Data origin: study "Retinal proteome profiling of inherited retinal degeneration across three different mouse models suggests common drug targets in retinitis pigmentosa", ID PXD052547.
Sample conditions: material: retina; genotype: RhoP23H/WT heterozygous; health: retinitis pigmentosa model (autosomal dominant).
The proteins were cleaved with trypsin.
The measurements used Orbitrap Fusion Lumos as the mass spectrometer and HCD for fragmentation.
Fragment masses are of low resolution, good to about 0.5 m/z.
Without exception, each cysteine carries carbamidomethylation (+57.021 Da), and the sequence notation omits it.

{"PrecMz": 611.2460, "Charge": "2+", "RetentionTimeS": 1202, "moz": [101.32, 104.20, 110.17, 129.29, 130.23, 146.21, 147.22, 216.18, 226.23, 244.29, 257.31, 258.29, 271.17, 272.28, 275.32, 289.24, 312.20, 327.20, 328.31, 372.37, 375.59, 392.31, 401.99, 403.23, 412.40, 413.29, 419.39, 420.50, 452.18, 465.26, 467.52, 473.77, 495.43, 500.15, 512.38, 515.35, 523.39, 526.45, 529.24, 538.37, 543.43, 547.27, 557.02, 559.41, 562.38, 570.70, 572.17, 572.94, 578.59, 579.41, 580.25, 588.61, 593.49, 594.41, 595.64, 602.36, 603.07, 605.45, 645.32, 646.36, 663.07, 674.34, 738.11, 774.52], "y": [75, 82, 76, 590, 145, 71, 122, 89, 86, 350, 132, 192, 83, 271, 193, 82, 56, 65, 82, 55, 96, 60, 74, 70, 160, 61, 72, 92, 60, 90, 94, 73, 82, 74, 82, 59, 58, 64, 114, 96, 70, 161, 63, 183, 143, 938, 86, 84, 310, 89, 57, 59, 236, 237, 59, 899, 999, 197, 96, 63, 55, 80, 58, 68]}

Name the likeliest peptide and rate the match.
* QCMQDM(+15.99)HQK, 99%

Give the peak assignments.
602.36,p-H2O(2+)
129.29,y1-H2O
272.28,b2-NH3
275.32,y2
258.29,y2-NH3
559.41,y4
412.40,y3
257.31,y2-H2O
147.22,y1
538.37,b8(2+) or y8-H2O(2+)
645.32,b5-H2O
467.52,y7(2+)
271.17,b2-H2O
289.24,b2
104.20,Imm-M
674.34,y5
110.17,Imm-H
101.32,a1
401.99,y6(2+)
413.29,y3 13C
392.31,a3

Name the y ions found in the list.
y1, y2, y3, y4, y5, y6 and y7.

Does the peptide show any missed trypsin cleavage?
Count: 0.

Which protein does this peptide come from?
Phosducin (Pdc, Q9QW08), residues 94 to 102.